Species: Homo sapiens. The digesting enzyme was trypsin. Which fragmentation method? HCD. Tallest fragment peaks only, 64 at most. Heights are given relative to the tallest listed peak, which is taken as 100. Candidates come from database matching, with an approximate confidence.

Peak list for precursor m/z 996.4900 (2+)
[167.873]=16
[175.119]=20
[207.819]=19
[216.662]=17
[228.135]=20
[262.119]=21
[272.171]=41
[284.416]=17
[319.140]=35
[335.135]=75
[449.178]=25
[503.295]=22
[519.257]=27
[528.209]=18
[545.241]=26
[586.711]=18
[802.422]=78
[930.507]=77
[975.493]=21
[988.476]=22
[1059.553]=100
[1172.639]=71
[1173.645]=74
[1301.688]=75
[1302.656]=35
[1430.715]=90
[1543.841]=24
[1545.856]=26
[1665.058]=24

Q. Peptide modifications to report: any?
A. Yes, report carbamylation on the N-terminus.

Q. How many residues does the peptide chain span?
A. The peptide has 17 residues.

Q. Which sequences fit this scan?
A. (carb)-SGFNLEELEKNNAQSIR
Certainty: secure, 99%

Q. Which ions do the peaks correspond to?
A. 175.119 [y1], 503.295 [y4], 802.422 [y7], 930.507 [y8], 1059.553 [y9], 1172.639 [y10], 1301.688 [y11], 1430.715 [y12], 335.135 [b3], 449.178 [b4], 545.241 [b5-NH3], 228.135 [internal NL], 262.119 [internal FN], 319.140 [internal GFN], 1173.645 [y10+i]